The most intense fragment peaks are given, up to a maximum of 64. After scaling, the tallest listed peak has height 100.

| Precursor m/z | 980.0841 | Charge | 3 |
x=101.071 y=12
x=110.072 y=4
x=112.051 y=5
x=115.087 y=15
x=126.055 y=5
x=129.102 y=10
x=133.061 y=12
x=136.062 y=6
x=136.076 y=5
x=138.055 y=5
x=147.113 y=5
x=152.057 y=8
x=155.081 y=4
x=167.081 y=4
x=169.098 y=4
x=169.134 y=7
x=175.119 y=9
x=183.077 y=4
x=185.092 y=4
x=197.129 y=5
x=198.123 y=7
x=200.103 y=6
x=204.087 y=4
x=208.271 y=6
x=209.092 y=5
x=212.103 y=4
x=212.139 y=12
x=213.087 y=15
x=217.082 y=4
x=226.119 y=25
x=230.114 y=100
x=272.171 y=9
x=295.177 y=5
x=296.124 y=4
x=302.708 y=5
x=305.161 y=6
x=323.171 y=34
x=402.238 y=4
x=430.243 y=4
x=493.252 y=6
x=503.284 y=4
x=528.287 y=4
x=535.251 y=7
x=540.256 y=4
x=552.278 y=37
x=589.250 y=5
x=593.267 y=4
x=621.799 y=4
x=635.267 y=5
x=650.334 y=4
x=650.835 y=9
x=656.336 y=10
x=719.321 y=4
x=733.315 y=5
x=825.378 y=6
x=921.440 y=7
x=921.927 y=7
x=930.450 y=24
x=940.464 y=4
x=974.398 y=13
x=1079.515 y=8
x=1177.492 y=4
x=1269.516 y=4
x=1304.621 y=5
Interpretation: GPSHDVHEDPES(+79.97)PVLAYNSM(+15.99)QPPQPN (probable, 85%)
PTMs: phosphorylation on S12 and oxidation on M20; Formula: C122H181N34O47PS; Precursor mass error: +1.0 ppm; Backbone bonds with an ion: 6 of 25; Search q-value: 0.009; Source protein: Dim2-associated protein 1 (dap-1, V5IMT0); Location: 1542-1567; Organism: Neurospora crassa; Measured neutral mass: 2937.230 Da
Interpreted peaks: 101.071 is imm Q, 110.072 is imm H, 133.061 is y1, 136.076 is imm Y, 155.081 is b2, 212.103 is y2-H2O, 213.087 is y2-NH3, 230.114 is y2, 323.171 is int QPP, 535.251 is y5-NH3, 552.278 is y5, 593.267 is b6, 635.267 is b12-H3PO4 2+, 733.315 is b14-H3PO4 2+, 825.378 is b16-H3PO4 2+, 974.398 is b9, 1269.516 is b12-H3PO4

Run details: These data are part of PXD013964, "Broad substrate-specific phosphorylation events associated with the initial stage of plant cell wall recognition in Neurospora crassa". The sample was sourced from Neurospora crassa. The sample: strain: FGSC 2489; genotype: wild type; medium: Vogel's salts, pre-grown on 2% sucrose; treatment: cellobiose; dose: 0.5%; time: 2 minute; extract: IMAC phosphopeptide enrichment. Digestion: trypsin. The instrument in this experiment was Q Exactive.